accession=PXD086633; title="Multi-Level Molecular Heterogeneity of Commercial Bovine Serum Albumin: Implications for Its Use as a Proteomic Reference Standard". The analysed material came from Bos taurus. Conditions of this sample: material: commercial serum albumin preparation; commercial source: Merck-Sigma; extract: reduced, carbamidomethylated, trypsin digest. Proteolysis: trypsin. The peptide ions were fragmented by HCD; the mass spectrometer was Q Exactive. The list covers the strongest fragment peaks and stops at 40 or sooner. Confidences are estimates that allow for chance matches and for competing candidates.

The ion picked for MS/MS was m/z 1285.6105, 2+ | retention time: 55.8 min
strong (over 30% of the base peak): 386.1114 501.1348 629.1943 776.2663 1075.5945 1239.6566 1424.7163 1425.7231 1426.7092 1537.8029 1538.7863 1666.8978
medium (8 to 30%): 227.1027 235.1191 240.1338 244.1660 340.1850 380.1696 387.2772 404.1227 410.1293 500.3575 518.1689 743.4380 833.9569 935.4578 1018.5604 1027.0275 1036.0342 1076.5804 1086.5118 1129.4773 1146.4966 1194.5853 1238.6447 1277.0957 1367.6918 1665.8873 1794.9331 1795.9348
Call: [Gln->pyro-Glu]-QNC[Carbamidomethyl]DQFEKLGEYGFQNELIVR, 99%
Monoisotopic mass: 2569.1907 Da
Error: +6.1 ppm
Protein: Albumin (ALB, B0JYQ0)
Measured neutral mass: 2569.206 Da
Residues the ladder does not order: Q1-C3, F14-Q15, N16-E17, I19-R21
Ions assigned:
mz,ion
386.1114,b3
387.2772,y3
404.1227,C[Carbamidomethyl]DQ internal
500.3575,y4
501.1348,b4
518.1689,NC[Carbamidomethyl]DQ internal
629.1943,b5
743.4380,y6
776.2663,b6
1018.5604,y8
1027.0275,y17-NH3++
1075.5945,y9
1129.4773,b9-NH3
1146.4966,b9
1238.6447,y10
1239.6566,y10 M+1
1277.0957,precursor-NH3++
1367.6918,y11
1424.7163,y12
1425.7231,y12 M+1
1537.8029,y13
1665.8873,y14
1666.8978,y14 M+1
1794.9331,y15
1795.9348,y15 M+1